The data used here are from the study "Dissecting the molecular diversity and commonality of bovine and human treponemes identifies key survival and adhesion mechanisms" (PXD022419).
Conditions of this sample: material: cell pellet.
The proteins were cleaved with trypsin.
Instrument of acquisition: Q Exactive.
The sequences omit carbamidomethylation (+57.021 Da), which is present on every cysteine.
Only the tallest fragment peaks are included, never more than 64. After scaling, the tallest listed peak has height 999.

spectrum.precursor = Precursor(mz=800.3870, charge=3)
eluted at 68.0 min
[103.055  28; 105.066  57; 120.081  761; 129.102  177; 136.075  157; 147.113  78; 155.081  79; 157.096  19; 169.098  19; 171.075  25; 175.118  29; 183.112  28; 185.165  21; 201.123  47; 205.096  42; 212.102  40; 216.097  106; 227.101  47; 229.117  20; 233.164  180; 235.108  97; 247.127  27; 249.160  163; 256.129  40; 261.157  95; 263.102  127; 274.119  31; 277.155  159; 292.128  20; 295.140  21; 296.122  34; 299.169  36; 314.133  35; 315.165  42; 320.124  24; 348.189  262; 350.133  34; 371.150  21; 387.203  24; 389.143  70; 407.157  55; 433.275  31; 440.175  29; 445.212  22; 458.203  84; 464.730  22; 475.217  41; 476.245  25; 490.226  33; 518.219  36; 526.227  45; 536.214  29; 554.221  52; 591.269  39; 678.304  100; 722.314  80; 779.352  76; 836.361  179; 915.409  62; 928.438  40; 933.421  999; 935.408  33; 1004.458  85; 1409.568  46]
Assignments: {"y1": 147.113, "y2": 261.157, "y4": 476.245, "y5": 591.269, "y6": 678.304, "y7": 779.352, "y8": 836.361, "y9": 933.421, "y10": 1004.458, "b2": 277.155, "b3": 348.189, "y1-H2O": 129.102, "y9-H2O": 915.409, "b9-NH3": 928.438, "a2": 249.160, "internal PG": 155.081, "internal GV": 157.096, "internal AP": 169.098, "internal GF": 205.096, "internal NP": 212.102, "internal QS": 216.097, "internal PE": 227.101, "internal YA": 235.108, "internal PGT": 256.129, "internal SGF-H2O": 274.119, "internal SGF": 292.128, "internal PES-H2O": 296.122, "internal AIN": 299.169, "internal PES": 314.133, "internal PESGF": 518.219, "immonium F": 120.081, "immonium Y": 136.075}
Peptide: LYAINPESGFFGVAPGTSDQSNK
ID confidence: 99%
Runners-up: -
PTMs: none
Monoisotopic mass: 2398.1441 Da
Share of listed intensity explained: 74%
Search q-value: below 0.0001
Order not fixed by the main ion series: L1-Y2, I4-V13, Q20-S21